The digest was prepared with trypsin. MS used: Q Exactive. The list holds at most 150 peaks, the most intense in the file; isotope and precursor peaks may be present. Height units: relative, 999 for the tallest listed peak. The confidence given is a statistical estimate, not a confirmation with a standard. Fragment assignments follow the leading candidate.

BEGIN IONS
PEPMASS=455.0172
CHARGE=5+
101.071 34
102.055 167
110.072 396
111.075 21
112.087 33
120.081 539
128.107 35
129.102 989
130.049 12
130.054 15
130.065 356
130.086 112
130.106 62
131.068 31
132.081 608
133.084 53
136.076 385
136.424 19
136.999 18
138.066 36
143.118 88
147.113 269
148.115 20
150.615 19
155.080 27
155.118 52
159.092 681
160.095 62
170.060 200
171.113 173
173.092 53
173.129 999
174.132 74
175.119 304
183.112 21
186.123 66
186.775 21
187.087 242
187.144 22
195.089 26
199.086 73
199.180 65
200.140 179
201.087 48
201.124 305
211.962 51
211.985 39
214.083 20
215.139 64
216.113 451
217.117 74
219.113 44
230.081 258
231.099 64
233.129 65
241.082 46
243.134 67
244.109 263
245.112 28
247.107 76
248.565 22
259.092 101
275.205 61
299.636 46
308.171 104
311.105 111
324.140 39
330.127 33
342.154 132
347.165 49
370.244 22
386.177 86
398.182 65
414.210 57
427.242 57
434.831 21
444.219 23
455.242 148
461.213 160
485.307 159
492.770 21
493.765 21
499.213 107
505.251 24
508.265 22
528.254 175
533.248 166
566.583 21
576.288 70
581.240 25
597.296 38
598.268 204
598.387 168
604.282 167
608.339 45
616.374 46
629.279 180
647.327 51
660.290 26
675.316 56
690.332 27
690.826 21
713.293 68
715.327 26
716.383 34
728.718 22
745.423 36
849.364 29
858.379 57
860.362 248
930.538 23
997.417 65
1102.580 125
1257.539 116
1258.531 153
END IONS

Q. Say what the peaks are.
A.
- y1 +R, 175.119
- y3 +GD, 347.165
- y4 +N, 461.213
- y5 +H, 598.268
- y5^2+, 299.636
- y6 +D, 713.293
- y7 +F, 860.362
- y8 +H, 997.417
- y8^2+, 499.213
- y10 +PY, 1257.539
- y10^2+, 629.279
- b2 +LG, 171.113
- b4 +WS, 444.219
- b15^3+, 604.282
- y5-17, 581.240
- y14-17^2+, 849.364
- a2, 143.118
- internal EEA, 330.127
- internal PYH, 398.182
- imm(E), 102.055
- imm(H), 110.072
- imm(R-17), 112.087
- imm(F), 120.081
- imm(Y), 136.076
- imm(W), 159.092
- imm(H) isotope, 111.075
- imm(W) isotope, 160.095

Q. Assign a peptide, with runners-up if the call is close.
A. {"LGWSLEEAKPYHFDHNGDR": "99%"}

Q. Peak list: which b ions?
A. b2, b4 and b15.

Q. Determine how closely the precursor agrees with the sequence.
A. Using the theoretical m/z of 455.0174, one obtains an error of -0.4 ppm.